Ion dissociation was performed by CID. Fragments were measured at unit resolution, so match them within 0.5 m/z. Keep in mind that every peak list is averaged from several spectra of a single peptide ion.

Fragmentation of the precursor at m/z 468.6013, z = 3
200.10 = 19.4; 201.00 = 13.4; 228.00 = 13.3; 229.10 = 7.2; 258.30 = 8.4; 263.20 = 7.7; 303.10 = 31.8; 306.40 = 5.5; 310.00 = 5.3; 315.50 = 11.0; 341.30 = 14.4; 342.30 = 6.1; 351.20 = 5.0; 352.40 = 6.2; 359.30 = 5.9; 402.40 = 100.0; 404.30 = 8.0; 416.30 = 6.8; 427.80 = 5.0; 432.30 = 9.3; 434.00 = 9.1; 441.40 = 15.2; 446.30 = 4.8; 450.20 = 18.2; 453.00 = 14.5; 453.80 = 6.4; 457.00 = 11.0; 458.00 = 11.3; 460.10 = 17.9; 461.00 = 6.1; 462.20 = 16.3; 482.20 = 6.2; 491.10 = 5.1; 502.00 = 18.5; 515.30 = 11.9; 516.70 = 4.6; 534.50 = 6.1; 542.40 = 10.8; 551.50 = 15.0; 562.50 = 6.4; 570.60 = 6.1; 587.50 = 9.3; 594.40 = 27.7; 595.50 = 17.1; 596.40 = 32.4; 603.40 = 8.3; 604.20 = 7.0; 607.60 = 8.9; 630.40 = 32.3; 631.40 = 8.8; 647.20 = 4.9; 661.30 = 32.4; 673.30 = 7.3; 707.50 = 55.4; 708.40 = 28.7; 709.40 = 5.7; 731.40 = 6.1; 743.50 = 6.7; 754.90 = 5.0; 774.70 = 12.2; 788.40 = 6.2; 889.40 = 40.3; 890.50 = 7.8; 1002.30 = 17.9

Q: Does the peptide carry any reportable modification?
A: No, none to report.

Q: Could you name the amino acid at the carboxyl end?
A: Arginine [R].

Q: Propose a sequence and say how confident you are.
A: LVVEYGLDIVQR
Certainty: very high
Also possible: none close

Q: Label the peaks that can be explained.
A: y(4)^2 = 258.30, y(2) = 303.10, y(3) = 402.40, b(4) = 441.40, y(8)^2 = 482.20, b(9)^2 = 502.00, y(4) = 515.30, b(10)-H2O^2 = 542.40, b(10)^2 = 551.50, y(10)-H2O^2 = 587.50, y(10)^2 = 596.40, y(5) = 630.40, y(5)+i = 631.40, b(6) = 661.30, y(6) = 743.50, b(8) = 889.40, b(8)+i = 890.50